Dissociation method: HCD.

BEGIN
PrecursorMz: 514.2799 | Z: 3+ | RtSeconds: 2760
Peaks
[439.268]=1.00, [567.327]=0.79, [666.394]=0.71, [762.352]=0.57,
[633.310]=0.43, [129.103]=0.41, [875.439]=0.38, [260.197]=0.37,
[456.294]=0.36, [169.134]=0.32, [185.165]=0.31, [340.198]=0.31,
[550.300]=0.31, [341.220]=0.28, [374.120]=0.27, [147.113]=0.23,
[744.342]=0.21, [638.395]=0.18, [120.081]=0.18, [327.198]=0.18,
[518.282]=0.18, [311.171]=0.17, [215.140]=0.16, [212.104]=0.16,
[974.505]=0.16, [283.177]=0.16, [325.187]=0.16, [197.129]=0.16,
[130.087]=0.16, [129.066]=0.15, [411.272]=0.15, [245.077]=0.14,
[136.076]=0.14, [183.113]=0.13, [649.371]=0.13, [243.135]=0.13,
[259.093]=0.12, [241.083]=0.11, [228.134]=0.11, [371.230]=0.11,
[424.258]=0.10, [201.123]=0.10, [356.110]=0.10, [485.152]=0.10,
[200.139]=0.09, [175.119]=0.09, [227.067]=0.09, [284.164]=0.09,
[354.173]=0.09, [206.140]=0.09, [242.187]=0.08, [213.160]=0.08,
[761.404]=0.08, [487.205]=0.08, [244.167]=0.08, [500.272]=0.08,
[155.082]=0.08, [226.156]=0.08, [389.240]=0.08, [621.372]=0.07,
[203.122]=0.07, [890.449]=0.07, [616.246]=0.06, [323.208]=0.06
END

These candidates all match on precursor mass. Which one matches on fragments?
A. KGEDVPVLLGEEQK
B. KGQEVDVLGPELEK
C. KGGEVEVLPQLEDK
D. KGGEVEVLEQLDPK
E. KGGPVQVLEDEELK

E. Match counts for b and y ions: 1 for A, 4 for B, 1 for C, 2 for D and 13 for E.

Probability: 0.99
Annotated peaks: 147.113 = y1 +K, 260.197 = y2 +L, 389.240 = y3 +E, 518.282 = y4 +E, 633.310 = y5 +D, 762.352 = y6 +E, 875.439 = y7 +L, 974.505 = y8 +V, 340.198 = b4, 439.268 = b5 +V, 567.327 = b6 +Q, 284.164 = b6^2, 666.394 = b7 +V, 129.103 = y1-H2O, 130.087 = y1-NH3, 242.187 = y2-H2O, 371.230 = y3-H2O, 500.272 = y4-H2O, 744.342 = y6-H2O, 550.300 = b6-NH3, 649.371 = b7-NH3, 325.187 = b7-NH3^2, 411.272 = a5, 638.395 = a7, 155.082 = GP internal, 169.134 = PV-CO internal, 185.165 = VL-CO internal, 197.129 = PV internal, 200.139 = VQ-CO internal, 212.104 = GGP internal, 213.160 = VL internal, 215.140 = LE-CO internal, 227.067 = ED-H2O internal, 228.134 = VQ internal, 241.083 = EE-H2O internal, 243.135 = LE internal, 245.077 = ED internal, 259.093 = EE internal, 311.171 = GGPV internal, 341.220 = QVL internal, 356.110 = EDE-H2O internal, 374.120 = EDE internal, 424.258 = PVQV internal, 487.205 = LEDE internal